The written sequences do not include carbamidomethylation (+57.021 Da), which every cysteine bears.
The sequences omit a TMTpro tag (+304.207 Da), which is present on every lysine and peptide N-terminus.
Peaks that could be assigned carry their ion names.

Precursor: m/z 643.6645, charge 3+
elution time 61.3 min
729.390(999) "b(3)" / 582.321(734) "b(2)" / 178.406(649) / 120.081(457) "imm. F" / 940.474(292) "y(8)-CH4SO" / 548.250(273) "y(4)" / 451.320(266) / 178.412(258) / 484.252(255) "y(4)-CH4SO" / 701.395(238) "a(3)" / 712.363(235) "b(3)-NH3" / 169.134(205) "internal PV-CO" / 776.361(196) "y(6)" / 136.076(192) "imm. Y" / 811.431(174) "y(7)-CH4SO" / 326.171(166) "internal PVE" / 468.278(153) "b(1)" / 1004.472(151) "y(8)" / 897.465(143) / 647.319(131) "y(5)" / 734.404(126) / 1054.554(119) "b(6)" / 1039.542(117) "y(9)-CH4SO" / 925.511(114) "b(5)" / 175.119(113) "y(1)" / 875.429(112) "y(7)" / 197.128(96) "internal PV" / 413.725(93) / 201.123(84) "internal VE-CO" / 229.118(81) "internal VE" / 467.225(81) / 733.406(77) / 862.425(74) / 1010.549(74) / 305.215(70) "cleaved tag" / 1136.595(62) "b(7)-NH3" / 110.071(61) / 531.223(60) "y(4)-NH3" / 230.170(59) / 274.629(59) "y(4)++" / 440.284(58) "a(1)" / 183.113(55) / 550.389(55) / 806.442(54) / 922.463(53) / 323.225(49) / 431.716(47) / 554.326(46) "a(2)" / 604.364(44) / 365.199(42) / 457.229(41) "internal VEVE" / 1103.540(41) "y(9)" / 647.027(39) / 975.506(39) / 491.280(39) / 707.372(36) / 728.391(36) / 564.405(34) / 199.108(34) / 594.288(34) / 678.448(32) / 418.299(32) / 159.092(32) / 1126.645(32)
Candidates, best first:
#1 YNFPVEVEVPM[+15.9949]ER (almost certain)
Modifications: oxidation on M11
Formula: C81[13C]7H134N18[15N]2O26S
Calculated mass: 1927.9674 Da
Matched intensity: 69%
Cleavages seen: 10 of 12
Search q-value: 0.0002
From protein: DNA-dependent protein kinase catalytic subunit (PRKDC, P78527)

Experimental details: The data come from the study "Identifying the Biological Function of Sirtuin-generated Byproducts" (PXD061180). Organism(s): Homo sapiens. Sample conditions: strain: HCT116; material: cell lysate; extract: soluble fraction after 48-58 °C heat gradient; multiplexed treatments: water control, O-acetyl-ADP-ribose, ADP-ribose, nicotinamide, NAD, AMP (1 mM each). Protease: trypsin. Measured on Orbitrap Fusion Lumos (HCD).